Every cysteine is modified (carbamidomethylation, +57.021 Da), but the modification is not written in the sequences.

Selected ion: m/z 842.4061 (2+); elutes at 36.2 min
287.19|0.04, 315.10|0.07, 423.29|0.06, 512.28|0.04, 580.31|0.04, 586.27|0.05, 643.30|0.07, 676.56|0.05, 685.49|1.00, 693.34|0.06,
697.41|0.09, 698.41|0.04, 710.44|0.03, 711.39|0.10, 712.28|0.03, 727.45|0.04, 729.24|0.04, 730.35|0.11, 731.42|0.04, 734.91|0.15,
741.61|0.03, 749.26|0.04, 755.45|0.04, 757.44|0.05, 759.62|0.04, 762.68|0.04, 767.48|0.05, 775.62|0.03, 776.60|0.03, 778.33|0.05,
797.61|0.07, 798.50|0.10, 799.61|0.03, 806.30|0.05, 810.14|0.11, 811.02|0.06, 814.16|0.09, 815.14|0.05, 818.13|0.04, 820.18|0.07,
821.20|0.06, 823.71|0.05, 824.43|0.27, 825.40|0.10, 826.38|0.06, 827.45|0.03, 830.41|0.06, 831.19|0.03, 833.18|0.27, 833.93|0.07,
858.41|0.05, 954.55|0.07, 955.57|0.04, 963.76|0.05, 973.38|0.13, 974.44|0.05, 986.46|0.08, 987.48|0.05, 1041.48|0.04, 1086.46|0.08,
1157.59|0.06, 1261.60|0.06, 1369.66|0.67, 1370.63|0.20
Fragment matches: 287.19: a4 | 315.10: b4 | 423.29: y4 | 580.31: b7-H2O | 586.27: y5 | 643.30: y6 | 685.49: y13²⁺ | 693.34: b8-H2O | 711.39: b8 | 730.35: y7 | 731.42: y7+i | 734.91: y14²⁺ | 826.38: b9 | 827.45: b9+i | 833.18: precursor-H2O²⁺ | 858.41: y8 | 954.55: b10 | 955.57: b10+i | 973.38: y9 | 974.44: y9+i | 1041.48: b11 | 1086.46: y10 | 1157.59: y11 | 1261.60: b13 | 1369.66: y13 | 1370.63: y13+i
Sequence: SGAVPDALDQSGYGPLH (99%)
Mods: none | Elemental formula: C73H110N20O26 | Mass error: +4.5 ppm | Explained intensity: 62% | Observed mass: 1682.798 Da | Stretches of unproven order: S1-A3, P5-D6, G14-H17

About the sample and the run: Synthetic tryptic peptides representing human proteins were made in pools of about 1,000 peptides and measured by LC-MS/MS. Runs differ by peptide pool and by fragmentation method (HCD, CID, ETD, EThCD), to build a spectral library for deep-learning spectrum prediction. Sample conditions: run type: standard; material: synthetic tryptic peptide pool. For these measurements the instrument was Orbitrap Fusion ETD and fragmentation was done by CID. The fragment scans are low resolution (about ±0.5 m/z). No biological sample was used; the peptides were synthesised.